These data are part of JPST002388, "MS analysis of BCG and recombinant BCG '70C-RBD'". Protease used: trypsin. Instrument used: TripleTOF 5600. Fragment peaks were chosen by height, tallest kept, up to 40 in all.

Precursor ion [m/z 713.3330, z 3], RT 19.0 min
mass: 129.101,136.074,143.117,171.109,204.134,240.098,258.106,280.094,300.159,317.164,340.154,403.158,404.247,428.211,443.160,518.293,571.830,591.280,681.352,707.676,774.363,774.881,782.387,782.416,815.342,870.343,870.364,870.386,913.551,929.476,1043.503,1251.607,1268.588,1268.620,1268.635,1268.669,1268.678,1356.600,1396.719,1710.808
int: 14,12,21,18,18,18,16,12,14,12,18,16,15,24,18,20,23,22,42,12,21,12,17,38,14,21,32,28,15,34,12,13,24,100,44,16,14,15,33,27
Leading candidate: GIEQYC[+47.9847]KPGANFTYNSIGK [moderate]
Measured neutral mass: 2136.977 Da
Labelled peaks: y2 204.134; y4 404.247; y5 518.293; y6 681.352; y7 782.416; y8 929.476; y9 1043.503; y12 1268.620; y13 1396.719; y14++ 774.363; y15 1710.808; b3 300.159; b4 428.211; b5 591.280; b7 870.364; b12 1356.600; y1-H2O 129.101; y12-NH3 1251.607; a2 143.117; int EQ-H2O 240.098; int EQ 258.106; int C[+47.9847]K 280.094; int YC[+47.9847]K 443.160; immonium Y 136.074